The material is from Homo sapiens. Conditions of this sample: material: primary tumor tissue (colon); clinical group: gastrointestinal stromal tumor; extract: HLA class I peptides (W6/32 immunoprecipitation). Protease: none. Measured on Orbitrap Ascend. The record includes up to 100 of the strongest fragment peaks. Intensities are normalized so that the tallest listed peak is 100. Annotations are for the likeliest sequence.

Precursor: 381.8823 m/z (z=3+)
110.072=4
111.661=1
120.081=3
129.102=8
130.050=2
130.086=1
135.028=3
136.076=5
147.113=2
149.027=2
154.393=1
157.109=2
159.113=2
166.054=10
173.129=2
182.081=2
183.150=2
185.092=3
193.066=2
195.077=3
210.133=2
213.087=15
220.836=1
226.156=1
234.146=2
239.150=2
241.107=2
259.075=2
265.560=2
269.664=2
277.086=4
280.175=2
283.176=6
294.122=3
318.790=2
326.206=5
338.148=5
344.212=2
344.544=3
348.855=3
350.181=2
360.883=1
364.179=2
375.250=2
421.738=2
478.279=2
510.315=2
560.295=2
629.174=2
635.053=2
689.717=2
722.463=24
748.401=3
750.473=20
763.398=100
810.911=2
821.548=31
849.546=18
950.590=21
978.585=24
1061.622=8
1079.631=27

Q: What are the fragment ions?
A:
  166.054 y1+
  234.146 b4++
  269.664 b5++
  326.206 b6++
  750.473 b7+
  849.546 b8+
  978.585 b9+
  277.086 y2-H2O+
  821.548 a8+
  950.590 a9+

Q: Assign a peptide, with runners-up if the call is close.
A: RPGRALVVEM(+15.99)
Match confidence: 0.99
Runners-up: none in contention

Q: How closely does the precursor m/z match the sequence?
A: Compared with the calculated m/z (381.8816), the error amounts to +1.8 ppm.

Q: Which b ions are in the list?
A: b4, b5, b6, b7, b8 and b9.

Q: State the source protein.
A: RNA-binding protein 14 (RBM14, Q96PK6), residues 61 to 70.

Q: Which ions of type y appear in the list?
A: y1.